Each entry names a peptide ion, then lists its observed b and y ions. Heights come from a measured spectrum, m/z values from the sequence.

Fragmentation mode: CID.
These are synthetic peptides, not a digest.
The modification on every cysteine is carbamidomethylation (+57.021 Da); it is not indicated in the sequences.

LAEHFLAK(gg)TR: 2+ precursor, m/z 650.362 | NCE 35
276.167 10 y2
314.171 2 b3
356.195 6 b6^2+
425.251 2 y6^2+
451.230 19 b4
493.780 99 y7^2+
512.782 4 b8^2+
518.305 38 y3
558.301 25 y8^2+
563.306 4 b9^2+
589.342 71 y4
593.820 60 y9^2+
598.298 52 b5
702.426 96 y5
711.382 25 b6
782.420 18 b7
849.494 100 y6
986.553 15 y7
1024.557 13 b8
1115.596 5 y8
1125.605 5 b9

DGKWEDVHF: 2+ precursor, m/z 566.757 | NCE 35
301.151 6 b3
303.145 22 y2
402.214 84 y3
415.688 2 b7^2+
480.732 11 y7^2+
484.217 76 b8^2+
487.230 16 b4
509.243 74 y8^2+
517.241 11 y4
616.273 13 b5
646.283 15 y5
731.299 100 b6
830.368 28 b7
832.362 58 y6
967.427 2 b8

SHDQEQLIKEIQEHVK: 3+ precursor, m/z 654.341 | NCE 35
225.098 10 b2
246.181 2 y2
340.125 3 b3
383.240 2 y3
419.688 2 b7^2+
468.184 2 b4
505.785 6 y8^2+
512.283 3 y4
562.327 3 y9^2+
597.226 4 b5
604.799 7 b10^2+
618.869 4 y10^2+
640.341 8 y5
682.898 5 y11^2+
725.285 7 b6
747.420 3 y12^2+
753.425 8 y6
789.892 5 b13^2+
811.449 19 y13^2+
838.369 9 b7
858.421 11 b14^2+
868.963 100 y14^2+
882.468 16 y7
907.955 11 b15^2+
951.453 13 b8
1010.563 9 y8
1079.548 1 b9
1123.647 2 y9

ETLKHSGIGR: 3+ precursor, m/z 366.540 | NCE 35
232.140 60 y2
245.143 100 y5^2+
305.171 40 b5^2+
313.672 60 y6^2+
345.224 60 y3
348.687 100 b6^2+
377.720 40 y7^2+
402.246 100 y4
434.262 60 y8^2+
489.278 100 y5

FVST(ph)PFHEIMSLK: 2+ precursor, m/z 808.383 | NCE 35
247.144 9 b2
260.197 3 y2
334.176 1 b3
347.229 7 y3
429.231 10 y7^2+
478.269 14 y4
515.190 3 b4
551.292 15 y9^2+
591.353 12 y5
612.243 2 b5
635.272 1 b10^2+
641.799 9 y10^2+
678.788 6 b11^2+
685.315 53 y11^2+
720.396 19 y6
735.330 9 b12^2+
759.311 100 b6
857.455 15 y7
896.370 1 b7
1004.523 3 y8
1025.413 6 b8
1101.576 64 y9
1138.497 8 b9
1269.537 3 b10
1369.622 10 y11
1469.653 6 b12

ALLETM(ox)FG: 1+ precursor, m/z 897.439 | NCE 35
370.143 10 y3
427.255 3 b4
471.191 27 y4
528.303 16 b5
600.233 9 y5
675.338 70 b6
713.317 30 y6
822.407 100 b7

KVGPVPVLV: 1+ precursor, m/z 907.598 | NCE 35
382.245 3 b4
427.292 70 y4
481.313 62 b5
526.360 2 y5
578.366 4 b6
623.413 14 y6
677.434 92 b7
680.434 38 y7
779.503 28 y8
790.519 100 b8